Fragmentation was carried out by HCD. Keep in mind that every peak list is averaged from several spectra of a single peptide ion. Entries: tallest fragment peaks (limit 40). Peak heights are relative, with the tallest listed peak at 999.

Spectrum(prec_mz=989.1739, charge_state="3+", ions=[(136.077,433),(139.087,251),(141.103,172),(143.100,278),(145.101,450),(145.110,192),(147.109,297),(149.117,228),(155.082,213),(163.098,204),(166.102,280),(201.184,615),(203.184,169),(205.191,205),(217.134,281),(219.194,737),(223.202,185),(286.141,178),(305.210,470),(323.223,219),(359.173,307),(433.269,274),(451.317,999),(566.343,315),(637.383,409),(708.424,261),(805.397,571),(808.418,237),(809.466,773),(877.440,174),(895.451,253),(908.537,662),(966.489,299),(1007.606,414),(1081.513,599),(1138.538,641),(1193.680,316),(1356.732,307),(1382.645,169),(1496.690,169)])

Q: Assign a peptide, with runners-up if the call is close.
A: [iTRAQ8plex]-PSTSMSADGPFNLYN[Deamidated]AVVTAADK[iTRAQ8plex]
Posterior probability: 0.99

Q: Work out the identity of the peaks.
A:
136.077: imm. Y
155.082: internal GP
286.141: internal N[Deamidated]AV
305.210: cleaved tag
359.173: internal PFN
451.317: y1
566.343: y2
637.383: y3
708.424: y4
808.418: b5
809.466: y5
877.440: b6-18
895.451: b6
908.537: y6
966.489: b7
1007.606: y7
1081.513: b8
1138.538: b9
1193.680: y9
1356.732: y10
1496.690: b12

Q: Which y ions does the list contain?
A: y1, y2, y3, y4, y5, y6, y7, y9 and y10.

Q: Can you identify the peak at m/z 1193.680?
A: Peak m/z 1193.680 -> y9: the last 9 residues (NAVVTAADK), charge 1+.

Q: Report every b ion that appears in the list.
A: b5, b6, b7, b8, b9 and b12.